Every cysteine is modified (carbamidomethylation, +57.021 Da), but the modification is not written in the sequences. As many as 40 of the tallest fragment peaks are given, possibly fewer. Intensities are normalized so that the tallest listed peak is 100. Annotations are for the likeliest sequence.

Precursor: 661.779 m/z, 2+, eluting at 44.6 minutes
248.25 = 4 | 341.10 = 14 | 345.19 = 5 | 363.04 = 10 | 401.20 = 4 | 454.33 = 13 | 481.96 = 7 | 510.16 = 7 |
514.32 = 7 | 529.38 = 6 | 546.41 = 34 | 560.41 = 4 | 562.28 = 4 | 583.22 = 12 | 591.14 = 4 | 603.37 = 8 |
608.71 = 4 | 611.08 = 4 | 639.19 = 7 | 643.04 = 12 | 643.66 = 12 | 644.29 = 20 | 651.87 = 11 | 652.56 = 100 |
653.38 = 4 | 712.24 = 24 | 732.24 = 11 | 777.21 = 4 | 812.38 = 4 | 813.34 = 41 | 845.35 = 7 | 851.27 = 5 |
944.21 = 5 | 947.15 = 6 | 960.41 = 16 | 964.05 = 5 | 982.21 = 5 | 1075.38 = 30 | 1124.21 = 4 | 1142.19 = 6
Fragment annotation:
* 652.56 = precursor-H2O++
* 813.34 = y6+
* 1075.38 = y8+
* 712.24 = y5+
* 960.41 = y7+
* 341.10 = y2+
* 454.33 = y3+
* 583.22 = y4+
* 363.04 = b3+
* 510.16 = b4+
* 982.21 = b8+
* 851.27 = b7-H2O+
* 611.08 = b5+
* 1124.21 = b9-H2O+
Sequence: CSDFTEEICR(+6.02)
Estimated confidence: 99%
Intensity explained: 58% | Backbone bonds with an ion: 7 of 9 | Protein's organism: Mus musculus | Residues the ladder does not order: C1-S2, C9-R10

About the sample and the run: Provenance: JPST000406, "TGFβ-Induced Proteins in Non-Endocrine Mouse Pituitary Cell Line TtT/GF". The sample was prepared from Mus musculus. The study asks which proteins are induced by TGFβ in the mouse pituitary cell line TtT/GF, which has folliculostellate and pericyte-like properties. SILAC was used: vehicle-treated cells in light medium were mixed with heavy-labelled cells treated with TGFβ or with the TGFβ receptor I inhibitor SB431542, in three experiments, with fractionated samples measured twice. Conditions of this sample: strain: TtT/GF; material: cultured cells; silac mix: vehicle (light) and SB431542 TGFβ receptor I inhibitor (heavy); fraction: fraction 2. Protease: trypsin. Instrument: LTQ Orbitrap. Fragment m/z values are accurate only to about 0.5.